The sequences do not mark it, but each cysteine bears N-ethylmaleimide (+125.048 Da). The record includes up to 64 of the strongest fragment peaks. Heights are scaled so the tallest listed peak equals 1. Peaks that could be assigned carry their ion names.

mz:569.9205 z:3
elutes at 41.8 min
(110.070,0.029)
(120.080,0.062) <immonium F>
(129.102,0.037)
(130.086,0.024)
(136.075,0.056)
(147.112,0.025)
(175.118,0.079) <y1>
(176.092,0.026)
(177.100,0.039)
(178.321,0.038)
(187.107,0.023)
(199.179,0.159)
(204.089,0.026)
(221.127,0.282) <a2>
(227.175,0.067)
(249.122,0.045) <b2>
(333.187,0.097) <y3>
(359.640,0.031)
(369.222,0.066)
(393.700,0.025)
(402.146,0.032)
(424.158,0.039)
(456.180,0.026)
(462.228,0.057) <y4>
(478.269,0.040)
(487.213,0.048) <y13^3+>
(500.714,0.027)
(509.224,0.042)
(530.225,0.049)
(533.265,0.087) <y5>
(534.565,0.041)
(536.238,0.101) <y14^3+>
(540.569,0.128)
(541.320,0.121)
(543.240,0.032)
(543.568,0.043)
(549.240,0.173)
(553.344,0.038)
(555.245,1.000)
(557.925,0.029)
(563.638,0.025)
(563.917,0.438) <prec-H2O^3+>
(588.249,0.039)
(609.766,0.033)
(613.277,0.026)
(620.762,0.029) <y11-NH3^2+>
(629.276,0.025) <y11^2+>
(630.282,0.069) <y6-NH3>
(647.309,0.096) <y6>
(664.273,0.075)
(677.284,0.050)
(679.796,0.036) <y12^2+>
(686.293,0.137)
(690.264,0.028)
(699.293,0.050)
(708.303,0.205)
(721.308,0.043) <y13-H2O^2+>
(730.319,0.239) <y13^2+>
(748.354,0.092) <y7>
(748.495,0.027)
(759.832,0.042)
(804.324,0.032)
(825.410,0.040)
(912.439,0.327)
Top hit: TFTTQETITNAESAR, carrying a calcium ion in place of two protons (+37.947 Da) at an undetermined site (90%)
Measured neutral mass: 1706.740 Da

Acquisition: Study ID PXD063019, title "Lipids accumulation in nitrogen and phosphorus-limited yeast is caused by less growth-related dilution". Organisms in this study: Yarrowia lipolytica and Rhodotorula toruloides. Conditions of this sample: strain: IFO0880; material: cells; method: label-free data-dependent acquisition, Orbitrap Fusion Lumos. Protein cleavage by trypsin. Fragmented by HCD.